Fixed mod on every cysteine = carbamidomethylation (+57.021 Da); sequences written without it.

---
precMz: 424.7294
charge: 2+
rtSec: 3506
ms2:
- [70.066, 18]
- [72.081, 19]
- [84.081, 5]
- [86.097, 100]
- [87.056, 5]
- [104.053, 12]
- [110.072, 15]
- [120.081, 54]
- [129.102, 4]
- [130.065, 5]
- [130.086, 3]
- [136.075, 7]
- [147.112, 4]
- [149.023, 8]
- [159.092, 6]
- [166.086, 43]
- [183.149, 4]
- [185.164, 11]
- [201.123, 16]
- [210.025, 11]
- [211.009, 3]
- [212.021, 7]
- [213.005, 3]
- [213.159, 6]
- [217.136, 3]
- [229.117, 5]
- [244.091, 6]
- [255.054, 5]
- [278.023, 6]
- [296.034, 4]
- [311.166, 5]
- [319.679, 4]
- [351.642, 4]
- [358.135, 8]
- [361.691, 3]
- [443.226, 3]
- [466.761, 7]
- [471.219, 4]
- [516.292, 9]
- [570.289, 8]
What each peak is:
72.081 imm(V)
86.097 imm(L/I)
87.056 imm(N)
120.081 imm(F)
166.086 y1
185.164 a2
213.159 b2
244.091 int. DQ
358.135 int. DQN
471.219 int. DQNI
570.289 b5
Plausible peptides: {"LVDQNIF": "more likely than not, 80%"}

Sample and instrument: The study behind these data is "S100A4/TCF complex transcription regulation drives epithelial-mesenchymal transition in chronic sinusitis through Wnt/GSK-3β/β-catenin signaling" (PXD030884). The analysed material came from Homo sapiens. Conditions of this sample: material: nasal mucosa tissue; clinical group: chronic rhinosinusitis. Digested with trypsin. Run on Q Exactive HF, fragmented with HCD.